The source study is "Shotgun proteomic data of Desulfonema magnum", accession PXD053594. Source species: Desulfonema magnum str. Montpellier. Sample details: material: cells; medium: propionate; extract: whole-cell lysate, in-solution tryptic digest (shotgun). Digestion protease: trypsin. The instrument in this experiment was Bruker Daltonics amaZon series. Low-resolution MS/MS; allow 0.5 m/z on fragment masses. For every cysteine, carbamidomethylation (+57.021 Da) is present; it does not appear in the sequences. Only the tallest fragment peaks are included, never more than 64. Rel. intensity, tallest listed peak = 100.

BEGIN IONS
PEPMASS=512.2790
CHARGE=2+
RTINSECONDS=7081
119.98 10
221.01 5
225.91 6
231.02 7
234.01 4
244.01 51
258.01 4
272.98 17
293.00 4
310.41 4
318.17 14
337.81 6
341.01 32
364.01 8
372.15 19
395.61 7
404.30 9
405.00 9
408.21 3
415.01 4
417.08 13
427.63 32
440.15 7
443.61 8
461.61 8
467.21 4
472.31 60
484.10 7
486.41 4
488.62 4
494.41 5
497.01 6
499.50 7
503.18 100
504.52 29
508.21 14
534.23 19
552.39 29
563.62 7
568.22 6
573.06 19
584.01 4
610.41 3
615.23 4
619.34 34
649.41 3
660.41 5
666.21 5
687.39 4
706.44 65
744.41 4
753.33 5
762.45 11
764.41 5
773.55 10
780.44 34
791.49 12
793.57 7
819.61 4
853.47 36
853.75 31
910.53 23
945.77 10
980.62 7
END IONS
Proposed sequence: IGFSFPMPK
Reliability: firm
Modified residues: none; Chemical formula: C50H74N10O11S; Calculated monoisotopic mass: 1022.5259 Da; Precursor error: +17.1 ppm; Share of listed intensity explained: 50%; From protein: Indolepyruvate oxidoreductase subunit IorA (iorA2, A0A975BQ53); Organism: Desulfonema magnum; Observed mass: 1022.543 Da
Marked peaks: y4 (472.31); y5 (619.34); y5²⁺ (310.41); y6 (706.44); y7 (853.47); y7²⁺ (427.63); y8 (910.53); b3 (318.17); b5 (552.39); b6 (649.41); b7 (780.44); b5-H2O (534.23); b7-H2O (762.45); parent-H2O²⁺ (503.18)